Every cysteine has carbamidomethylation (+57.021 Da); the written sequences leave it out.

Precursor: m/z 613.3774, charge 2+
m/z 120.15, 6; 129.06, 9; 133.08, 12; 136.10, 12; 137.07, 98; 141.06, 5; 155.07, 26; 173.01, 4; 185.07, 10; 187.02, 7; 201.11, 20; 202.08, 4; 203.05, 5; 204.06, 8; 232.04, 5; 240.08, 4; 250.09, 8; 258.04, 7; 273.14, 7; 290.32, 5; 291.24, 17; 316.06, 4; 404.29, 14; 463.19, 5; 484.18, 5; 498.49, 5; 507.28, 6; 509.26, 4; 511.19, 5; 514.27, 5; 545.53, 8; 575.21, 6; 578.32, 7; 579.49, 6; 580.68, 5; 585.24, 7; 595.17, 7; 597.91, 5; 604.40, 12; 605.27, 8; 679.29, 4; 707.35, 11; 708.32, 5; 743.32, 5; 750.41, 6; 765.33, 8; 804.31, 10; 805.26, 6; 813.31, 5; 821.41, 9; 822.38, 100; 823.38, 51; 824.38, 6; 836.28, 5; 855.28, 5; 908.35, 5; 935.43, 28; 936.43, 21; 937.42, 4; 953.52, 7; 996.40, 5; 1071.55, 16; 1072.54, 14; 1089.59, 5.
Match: R(+10.01)VQLAEDLK(+8.01)K(+8.01)
Match probability: 99%
Mods: a heavy SILAC label on R1, a heavy SILAC label on K9 and a heavy SILAC label on K10; Formula: C34[13C]18H94N8[15N]8O16; Precursor error: +0.2 ppm; Matched intensity: 56%; Protein match: Dynamin-like GTPase OPA1, mitochondrial (OPA1, O60313); Position in protein: 932-941; Residues whose order the peaks leave open: R1-L4
Explained peaks: y1 (155.07) | y2 (291.24) | y3 (404.29) | b4 (507.28) | b5 (578.32) | b6 (707.35) | b7 (822.38) | b8 (935.43) | b9 (1071.55) | y1-H2O (137.07) | y2-H2O (273.14) | b7-H2O (804.31) | parent-H2O++ (604.40) | b6 iso1 (708.32) | b7 iso1 (823.38) | b9 iso1 (1072.54)

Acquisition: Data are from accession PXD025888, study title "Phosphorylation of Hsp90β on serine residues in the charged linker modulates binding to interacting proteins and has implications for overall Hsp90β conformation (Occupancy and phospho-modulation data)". The origin of the sample is Homo sapiens. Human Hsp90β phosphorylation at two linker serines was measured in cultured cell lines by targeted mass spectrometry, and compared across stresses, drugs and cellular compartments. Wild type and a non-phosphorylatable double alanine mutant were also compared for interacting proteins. Instrument | Orbitrap Fusion. Fragments were measured at unit resolution, so match them within 0.5 m/z.